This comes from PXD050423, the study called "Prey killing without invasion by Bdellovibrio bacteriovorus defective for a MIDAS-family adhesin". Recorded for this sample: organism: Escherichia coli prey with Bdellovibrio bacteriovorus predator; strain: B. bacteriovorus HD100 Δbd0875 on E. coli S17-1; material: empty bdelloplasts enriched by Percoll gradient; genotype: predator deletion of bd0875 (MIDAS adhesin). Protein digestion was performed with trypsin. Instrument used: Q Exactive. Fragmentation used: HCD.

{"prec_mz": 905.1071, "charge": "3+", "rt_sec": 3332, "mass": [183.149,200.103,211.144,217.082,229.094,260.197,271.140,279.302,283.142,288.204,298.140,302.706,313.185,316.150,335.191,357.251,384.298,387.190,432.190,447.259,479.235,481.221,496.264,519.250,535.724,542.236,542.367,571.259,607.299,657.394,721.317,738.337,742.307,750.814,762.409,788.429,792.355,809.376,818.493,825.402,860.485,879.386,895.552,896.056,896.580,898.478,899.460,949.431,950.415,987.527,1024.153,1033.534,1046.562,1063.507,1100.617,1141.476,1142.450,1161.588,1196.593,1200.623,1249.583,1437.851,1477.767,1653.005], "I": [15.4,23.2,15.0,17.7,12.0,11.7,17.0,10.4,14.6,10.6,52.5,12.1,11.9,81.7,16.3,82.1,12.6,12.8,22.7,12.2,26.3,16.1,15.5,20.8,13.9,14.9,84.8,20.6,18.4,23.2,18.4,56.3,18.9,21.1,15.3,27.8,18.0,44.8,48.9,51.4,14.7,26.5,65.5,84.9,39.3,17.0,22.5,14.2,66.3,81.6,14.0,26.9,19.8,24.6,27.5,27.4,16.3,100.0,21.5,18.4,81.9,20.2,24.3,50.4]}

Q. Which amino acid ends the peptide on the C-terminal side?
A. Lysine, symbol K.

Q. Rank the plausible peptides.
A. AQAAHQMATC(cam)AMNNILAQMN(deam)GKPLK
Assignment confidence: 0.99

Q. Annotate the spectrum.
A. b2 at 200.10, y2 at 260.20, b3 at 271.14, int(LAQ) at 313.19, y3 at 357.25, int(QMAT) at 432.19, b5 at 479.24, b10^2 at 535.72, y5 at 542.37, b11^2 at 571.26, b6 at 607.30, y6 at 657.39, b7-17 at 721.32, b7 at 738.34, b14-17^2 at 742.31, b14^2 at 750.81, y7 at 788.43, b8-17 at 792.36, b8 at 809.38, y8-17 at 899.46, y9 at 987.53, y10 at 1100.62, b11 at 1141.48

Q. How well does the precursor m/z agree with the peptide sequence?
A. Error +1.0 ppm vs. calculated m/z 905.1062.

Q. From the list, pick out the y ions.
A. y2, y3, y5, y6, y7, y9 and y10.

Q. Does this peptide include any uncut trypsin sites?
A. Zero missed sites.

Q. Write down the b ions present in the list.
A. b2, b3, b5, b6, b7, b8, b10, b11 and b14.